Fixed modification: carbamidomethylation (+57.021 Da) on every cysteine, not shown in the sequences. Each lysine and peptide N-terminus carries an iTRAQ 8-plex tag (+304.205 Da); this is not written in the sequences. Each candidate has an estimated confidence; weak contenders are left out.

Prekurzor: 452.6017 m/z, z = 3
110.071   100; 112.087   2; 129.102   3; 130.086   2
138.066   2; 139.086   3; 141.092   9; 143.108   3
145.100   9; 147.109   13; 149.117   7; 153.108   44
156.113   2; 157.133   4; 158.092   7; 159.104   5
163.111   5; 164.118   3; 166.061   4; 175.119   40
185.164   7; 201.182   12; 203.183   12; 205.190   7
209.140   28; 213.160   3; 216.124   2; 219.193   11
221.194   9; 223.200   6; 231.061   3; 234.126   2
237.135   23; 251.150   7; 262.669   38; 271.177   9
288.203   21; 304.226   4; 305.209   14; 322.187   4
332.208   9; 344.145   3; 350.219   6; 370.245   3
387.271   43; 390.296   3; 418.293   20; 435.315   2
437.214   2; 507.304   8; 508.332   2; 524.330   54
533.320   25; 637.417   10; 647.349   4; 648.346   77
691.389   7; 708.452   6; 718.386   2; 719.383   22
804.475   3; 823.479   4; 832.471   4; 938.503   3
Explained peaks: 110.071 = imm(H); 648.346 = b3; 524.330 = y4; 387.271 = y3; 175.119 = y1; 262.669 = y4++; 209.140 = internal HV-CO; 533.320 = b2; 237.135 = internal HV; 719.383 = b4; 288.203 = y2; 418.293 = b1; 637.417 = y5; 271.177 = y2-NH3; 507.304 = y4-NH3; 691.389 = a4; 158.092 = y1-NH3; 251.150 = internal IH; 185.164 = internal VL-CO; 708.452 = y6; 350.219 = internal IHV; 322.187 = internal AIH; 832.471 = b5; 823.479 = y7; 213.160 = internal VL; 231.061 = internal DD; 938.503 = y8; 370.245 = y3-NH3; 804.475 = a5; 112.087 = imm(R-NH3); 437.214 = internal DAIH
Hits:
* LDDAIHVLR (prob. 99%)
Cleavages seen: 8 of 8 | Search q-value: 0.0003 | Neutral mass: 1354.783 Da

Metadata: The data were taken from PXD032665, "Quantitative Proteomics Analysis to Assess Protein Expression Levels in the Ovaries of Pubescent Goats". Species: Capra hircus. The digesting enzyme was trypsin. Mass spectrometer: Q Exactive HF.